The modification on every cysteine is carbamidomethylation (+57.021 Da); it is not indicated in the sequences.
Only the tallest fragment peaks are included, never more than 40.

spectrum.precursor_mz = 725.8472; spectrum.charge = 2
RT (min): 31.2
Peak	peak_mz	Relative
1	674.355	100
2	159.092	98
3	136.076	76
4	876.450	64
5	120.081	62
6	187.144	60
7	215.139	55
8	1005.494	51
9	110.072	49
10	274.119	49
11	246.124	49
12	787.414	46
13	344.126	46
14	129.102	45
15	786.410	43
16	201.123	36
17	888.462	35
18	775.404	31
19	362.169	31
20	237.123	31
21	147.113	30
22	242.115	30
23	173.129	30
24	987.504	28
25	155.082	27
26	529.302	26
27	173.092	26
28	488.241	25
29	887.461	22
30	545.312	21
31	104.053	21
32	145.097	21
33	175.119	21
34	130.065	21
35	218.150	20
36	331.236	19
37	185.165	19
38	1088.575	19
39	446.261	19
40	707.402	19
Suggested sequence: ATSWETTPMDIAK
Reliability: 99%
Mods: none | Calculated mass: 1449.6810 Da | Mass error: -0.8 ppm | Explained intensity: 45% | Protein match: Threonine--tRNA ligase, cytoplasmic (THS1, P04801) | Protein's organism: Saccharomyces cerevisiae | Specificity: one end was not made by the enzyme | Order not shown by the fragments: A1-T2, S3-W4, P8-M9
Fragment assignments:
y6 674.355
imm(W) 159.092
y8 876.450
y9 1005.494
int(PMD) 344.126
y1-H2O 129.102
y2-NH3 201.123
y7 775.404
y1 147.113
b3-H2O 242.115
b2-H2O 155.082
b2 173.092
imm(M) 104.053
a2 145.097
y2 218.150
y3 331.236
y4 446.261

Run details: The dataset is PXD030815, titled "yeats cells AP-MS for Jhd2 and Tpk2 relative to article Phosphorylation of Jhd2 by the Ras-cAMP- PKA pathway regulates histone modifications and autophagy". Organism: Saccharomyces cerevisiae. Yeast grown in YPD to OD600 1.0; bead-beater lysis; anti-FLAG or IgG bead pull-down of tagged bait; on-bead reduction, alkylation, trypsin digestion; C18 desalting; nanoLC (PepMap C18, 70 min gradient) on Q Exactive HF, DDA; Proteome Discoverer search with phosphosites. Experimental condition: material: affinity-purified protein complexes from cell lysate; medium: YPD rich medium; time: grown to OD600 1.0; extract: anti-FLAG or IgG bead affinity purification, on-bead trypsin digest. Digest: trypsin. For these measurements the instrument was Q Exactive HF and fragmentation was done by HCD.